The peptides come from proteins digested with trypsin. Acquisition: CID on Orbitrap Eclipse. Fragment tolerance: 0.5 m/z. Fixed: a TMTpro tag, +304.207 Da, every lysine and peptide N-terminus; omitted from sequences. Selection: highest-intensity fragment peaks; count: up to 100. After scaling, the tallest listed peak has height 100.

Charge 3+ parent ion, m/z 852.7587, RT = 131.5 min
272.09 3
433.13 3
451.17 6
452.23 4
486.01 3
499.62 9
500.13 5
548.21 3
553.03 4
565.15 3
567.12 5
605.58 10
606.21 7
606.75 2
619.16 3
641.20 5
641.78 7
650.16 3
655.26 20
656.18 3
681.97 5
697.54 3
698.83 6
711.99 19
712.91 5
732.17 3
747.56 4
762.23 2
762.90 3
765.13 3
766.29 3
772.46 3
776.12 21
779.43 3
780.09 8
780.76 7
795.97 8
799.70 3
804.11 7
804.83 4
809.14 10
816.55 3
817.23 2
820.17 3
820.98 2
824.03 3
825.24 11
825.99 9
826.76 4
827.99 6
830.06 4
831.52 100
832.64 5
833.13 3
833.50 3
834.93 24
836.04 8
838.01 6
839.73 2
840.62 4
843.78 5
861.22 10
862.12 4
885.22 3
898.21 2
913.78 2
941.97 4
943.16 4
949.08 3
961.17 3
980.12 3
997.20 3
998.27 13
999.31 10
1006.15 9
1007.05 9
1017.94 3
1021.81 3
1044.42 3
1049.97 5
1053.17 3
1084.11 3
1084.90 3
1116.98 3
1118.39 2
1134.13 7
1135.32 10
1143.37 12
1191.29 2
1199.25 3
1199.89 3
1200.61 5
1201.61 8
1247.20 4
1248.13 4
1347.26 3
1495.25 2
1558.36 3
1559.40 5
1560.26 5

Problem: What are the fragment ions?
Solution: y2 = 272.09, y8 = 949.08, y9 = 1006.15, y14(2+) = 780.09, b1 = 433.13, b2 = 619.16, b3 = 732.17, b4 = 861.22, b5 = 998.27, b5(2+) = 499.62, b7(2+) = 605.58, b8(2+) = 655.26, b9(2+) = 711.99, b10(2+) = 776.12, b16(2+) = 1049.97, b17(2+) = 1143.37, b4 isotope = 862.12, b5 isotope = 999.31

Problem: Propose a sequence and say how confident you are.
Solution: QWIEHPDVIQGGEM(ox)TGWPR
ID confidence: 0.99
Other candidates: n/a

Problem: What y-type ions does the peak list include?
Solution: y2, y8, y9 and y14.

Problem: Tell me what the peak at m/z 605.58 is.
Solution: The ion b7(2+) gives the peak at m/z 605.58; it corresponds to the first 7 residues (QWIEHPD), charge 2+.